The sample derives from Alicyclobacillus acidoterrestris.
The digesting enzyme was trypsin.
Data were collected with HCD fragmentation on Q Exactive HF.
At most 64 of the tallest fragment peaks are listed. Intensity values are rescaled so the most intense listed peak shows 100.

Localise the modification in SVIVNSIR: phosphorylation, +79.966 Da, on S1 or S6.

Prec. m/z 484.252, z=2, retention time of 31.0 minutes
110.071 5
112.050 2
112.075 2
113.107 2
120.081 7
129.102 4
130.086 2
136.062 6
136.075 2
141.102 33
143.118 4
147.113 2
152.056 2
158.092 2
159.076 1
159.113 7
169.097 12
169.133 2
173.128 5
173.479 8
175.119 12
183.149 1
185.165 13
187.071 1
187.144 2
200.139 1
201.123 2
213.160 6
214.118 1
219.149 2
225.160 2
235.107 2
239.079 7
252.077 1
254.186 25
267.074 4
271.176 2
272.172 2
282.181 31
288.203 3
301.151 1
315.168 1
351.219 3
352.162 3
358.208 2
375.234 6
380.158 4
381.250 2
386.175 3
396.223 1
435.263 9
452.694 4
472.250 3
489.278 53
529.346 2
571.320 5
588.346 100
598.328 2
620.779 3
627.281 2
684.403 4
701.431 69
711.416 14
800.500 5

It is on S1, making the peptide S(+79.97)VIVNSIR. It is S1, and not S6, that fits y4 at 489.278, y5 at 588.346 and y6 at 701.431.

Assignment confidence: 99%
Labelled peaks:
  175.12 y1
  288.20 y2
  375.23 y3
  489.28 y4
  588.35 y5
  701.43 y6
  351.22 y6++
  800.50 y7
  267.07 b2
  380.16 b3
  158.09 y1-NH3
  271.18 y2-NH3
  358.21 y3-NH3
  472.25 y4-NH3
  571.32 y5-NH3
  684.40 y6-NH3
  169.10 b2-H3PO4
  282.18 b3-H3PO4
  381.25 b4-H3PO4
  239.08 a2
  352.16 a3
  435.26 parent-H3PO4++
  173.13 internal SI-CO
  185.17 internal VI-CO
  201.12 internal SI
  213.16 internal VI
  214.12 internal VN
  301.15 internal VNS
  315.17 internal NSI